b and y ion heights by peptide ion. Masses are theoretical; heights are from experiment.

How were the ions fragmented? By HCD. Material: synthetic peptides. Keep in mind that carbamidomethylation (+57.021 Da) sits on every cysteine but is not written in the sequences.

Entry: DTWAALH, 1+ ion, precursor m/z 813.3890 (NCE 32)
m/z: 156.0768, relInt: 100, annotation: y1
m/z: 269.1608, relInt: 82, annotation: y2
m/z: 340.1979, relInt: 27, annotation: y3
m/z: 403.1612, relInt: 45, annotation: b3
m/z: 411.2350, relInt: 19, annotation: y4
m/z: 474.1983, relInt: 74, annotation: b4
m/z: 545.2354, relInt: 53, annotation: b5
m/z: 658.3195, relInt: 10, annotation: b6

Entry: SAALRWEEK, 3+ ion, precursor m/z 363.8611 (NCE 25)
m/z: 147.1128, relInt: 15, annotation: y1
m/z: 159.0764, relInt: 21, annotation: b2
m/z: 230.1135, relInt: 1, annotation: b3
m/z: 276.1554, relInt: 12, annotation: y2
m/z: 374.1928, relInt: 2, annotation: y5(2+)
m/z: 430.7349, relInt: 13, annotation: y6(2+)
m/z: 466.2534, relInt: 100, annotation: y7(2+)
m/z: 501.7720, relInt: 41, annotation: y8(2+)
m/z: 591.2773, relInt: 2, annotation: y4
m/z: 747.3784, relInt: 2, annotation: y5
m/z: 860.4625, relInt: 1, annotation: y6

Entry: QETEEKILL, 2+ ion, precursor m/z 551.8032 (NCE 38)
m/z: 132.1019, relInt: 92, annotation: y1
m/z: 245.1860, relInt: 100, annotation: y2
m/z: 258.1085, relInt: 41, annotation: b2
m/z: 359.1561, relInt: 12, annotation: b3
m/z: 486.2558, relInt: 3, annotation: b8(2+)
m/z: 486.3650, relInt: 23, annotation: y4
m/z: 615.4076, relInt: 19, annotation: y5
m/z: 617.2413, relInt: 20, annotation: b5
m/z: 744.4502, relInt: 4, annotation: y6
m/z: 745.3363, relInt: 11, annotation: b6
m/z: 845.4979, relInt: 5, annotation: y7
m/z: 858.4203, relInt: 14, annotation: b7
m/z: 971.5044, relInt: 3, annotation: b8

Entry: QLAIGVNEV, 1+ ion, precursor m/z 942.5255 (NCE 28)
m/z: 242.1499, relInt: 53, annotation: b2
m/z: 247.1288, relInt: 6, annotation: y2
m/z: 313.1870, relInt: 100, annotation: b3
m/z: 361.1718, relInt: 39, annotation: y3
m/z: 426.2711, relInt: 26, annotation: b4
m/z: 460.2402, relInt: 6, annotation: y4
m/z: 483.2926, relInt: 29, annotation: b5
m/z: 517.2617, relInt: 18, annotation: y5
m/z: 582.3610, relInt: 40, annotation: b6
m/z: 630.3457, relInt: 48, annotation: y6
m/z: 696.4039, relInt: 8, annotation: b7
m/z: 701.3828, relInt: 26, annotation: y7
m/z: 825.4465, relInt: 15, annotation: b8

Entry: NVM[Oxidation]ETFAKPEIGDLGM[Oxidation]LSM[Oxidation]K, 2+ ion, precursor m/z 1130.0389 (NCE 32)
m/z: 214.1186, relInt: 32, annotation: b2
m/z: 294.1482, relInt: 30, annotation: y2
m/z: 361.1540, relInt: 53, annotation: b3
m/z: 381.1802, relInt: 50, annotation: y3
m/z: 490.1966, relInt: 23, annotation: b4
m/z: 494.2643, relInt: 18, annotation: y4
m/z: 591.2443, relInt: 40, annotation: b5
m/z: 641.2997, relInt: 12, annotation: y5
m/z: 738.3127, relInt: 23, annotation: b6
m/z: 809.3498, relInt: 38, annotation: b7
m/z: 811.4052, relInt: 37, annotation: y7
m/z: 983.4536, relInt: 17, annotation: y9
m/z: 1096.5377, relInt: 13, annotation: y10
m/z: 1276.6241, relInt: 15, annotation: b11
m/z: 1322.6331, relInt: 100, annotation: y12
m/z: 1448.6726, relInt: 22, annotation: b13
m/z: 1450.7280, relInt: 20, annotation: y13
m/z: 1521.7651, relInt: 13, annotation: y14

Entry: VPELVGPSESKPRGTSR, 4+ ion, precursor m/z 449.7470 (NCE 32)
m/z: 175.1190, relInt: 5, annotation: y1
m/z: 197.1284, relInt: 8, annotation: b2
m/z: 296.8385, relInt: 4, annotation: y8(3+)
m/z: 326.1711, relInt: 5, annotation: b3
m/z: 337.1906, relInt: 14, annotation: y6(2+)
m/z: 363.1987, relInt: 1, annotation: y3
m/z: 401.2143, relInt: 26, annotation: y11(3+)
m/z: 420.2201, relInt: 34, annotation: y4
m/z: 439.2551, relInt: 12, annotation: b4
m/z: 444.7541, relInt: 40, annotation: y8(2+)
m/z: 453.2443, relInt: 10, annotation: y13(3+)
m/z: 490.9390, relInt: 7, annotation: y14(3+)
m/z: 509.2754, relInt: 34, annotation: y9(2+)
m/z: 533.9531, relInt: 3, annotation: y15(3+)
m/z: 538.3235, relInt: 1, annotation: b5
m/z: 552.7914, relInt: 70, annotation: y10(2+)
m/z: 566.3041, relInt: 11, annotation: y16(3+)
m/z: 595.3450, relInt: 7, annotation: b6
m/z: 601.3178, relInt: 32, annotation: y11(2+)
m/z: 629.8286, relInt: 100, annotation: y12(2+)
m/z: 679.3628, relInt: 41, annotation: y13(2+)
m/z: 717.3910, relInt: 1, annotation: b14(2+)
m/z: 735.9048, relInt: 22, annotation: y14(2+)
m/z: 800.4261, relInt: 9, annotation: y15(2+)

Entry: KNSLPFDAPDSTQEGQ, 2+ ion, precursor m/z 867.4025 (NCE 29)
m/z: 147.0764, relInt: 81, annotation: y1
m/z: 204.0979, relInt: 10, annotation: y2
m/z: 243.1452, relInt: 26, annotation: b2
m/z: 330.1772, relInt: 10, annotation: b3
m/z: 333.1405, relInt: 13, annotation: y3
m/z: 443.2613, relInt: 94, annotation: b4
m/z: 461.1991, relInt: 10, annotation: y4
m/z: 637.3066, relInt: 6, annotation: b12(2+)
m/z: 687.3824, relInt: 23, annotation: b6
m/z: 765.8572, relInt: 16, annotation: b14(2+)
m/z: 802.4094, relInt: 55, annotation: b7
m/z: 861.3585, relInt: 65, annotation: y8
m/z: 873.4465, relInt: 100, annotation: b8
m/z: 932.3956, relInt: 19, annotation: y9
m/z: 1085.5262, relInt: 26, annotation: b10
m/z: 1172.5582, relInt: 23, annotation: b11
m/z: 1273.6060, relInt: 19, annotation: b12
m/z: 1401.6644, relInt: 13, annotation: b13

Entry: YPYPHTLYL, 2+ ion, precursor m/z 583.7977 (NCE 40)
m/z: 132.1019, relInt: 52, annotation: y1
m/z: 261.1234, relInt: 92, annotation: b2
m/z: 295.1652, relInt: 100, annotation: y2
m/z: 329.6528, relInt: 36, annotation: b5(2+)
m/z: 380.1767, relInt: 54, annotation: b6(2+)
m/z: 424.1867, relInt: 16, annotation: b3
m/z: 436.7187, relInt: 7, annotation: b7(2+)
m/z: 521.2394, relInt: 9, annotation: b4
m/z: 646.3559, relInt: 20, annotation: y5
m/z: 658.2984, relInt: 25, annotation: b5
m/z: 743.4086, relInt: 30, annotation: y6
m/z: 759.3461, relInt: 15, annotation: b6
m/z: 872.4301, relInt: 17, annotation: b7
m/z: 906.4720, relInt: 8, annotation: y7
m/z: 1003.5247, relInt: 3, annotation: y8